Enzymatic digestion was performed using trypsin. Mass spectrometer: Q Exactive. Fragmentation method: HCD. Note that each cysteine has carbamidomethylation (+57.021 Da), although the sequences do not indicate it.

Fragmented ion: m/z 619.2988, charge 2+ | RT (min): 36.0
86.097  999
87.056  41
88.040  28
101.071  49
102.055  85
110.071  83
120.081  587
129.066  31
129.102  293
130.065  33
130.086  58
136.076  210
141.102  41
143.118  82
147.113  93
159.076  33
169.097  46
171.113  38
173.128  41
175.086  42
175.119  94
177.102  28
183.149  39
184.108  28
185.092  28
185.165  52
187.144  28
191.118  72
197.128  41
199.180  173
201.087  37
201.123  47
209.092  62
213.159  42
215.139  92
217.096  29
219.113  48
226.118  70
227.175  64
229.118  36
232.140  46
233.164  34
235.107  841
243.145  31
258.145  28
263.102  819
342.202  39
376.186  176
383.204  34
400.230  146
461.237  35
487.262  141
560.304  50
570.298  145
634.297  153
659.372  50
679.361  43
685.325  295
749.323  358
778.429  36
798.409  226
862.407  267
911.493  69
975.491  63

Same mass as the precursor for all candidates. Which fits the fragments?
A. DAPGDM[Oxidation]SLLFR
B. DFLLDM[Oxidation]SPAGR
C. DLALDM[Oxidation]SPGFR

B, sequence DFLLDM[Oxidation]SPAGR.

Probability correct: 99%
Explained peaks: 175.119 is y1+, 232.140 is y2+, 400.230 is y4+, 487.262 is y5+, 634.297 is y6+, 749.323 is y7+, 862.407 is y8+, 975.491 is y9+, 263.102 is b2+, 376.186 is b3+, 383.204 is y4-NH3+, 570.298 is y6-CH4SO+, 685.325 is y7-CH4SO+, 798.409 is y8-CH4SO+, 911.493 is y9-CH4SO+, 88.040 is a1+, 235.107 is a2+, 101.071 is AG-CO internal, 129.066 is AG internal, 141.102 is PA-CO internal, 169.097 is PA internal, 185.092 is SP internal, 199.180 is LL-CO internal, 201.123 is LD-CO internal, 226.118 is PAG internal, 227.175 is LL internal, 229.118 is LD internal, 342.202 is LLD internal, 86.097 is Imm-L/I, 120.081 is Imm-F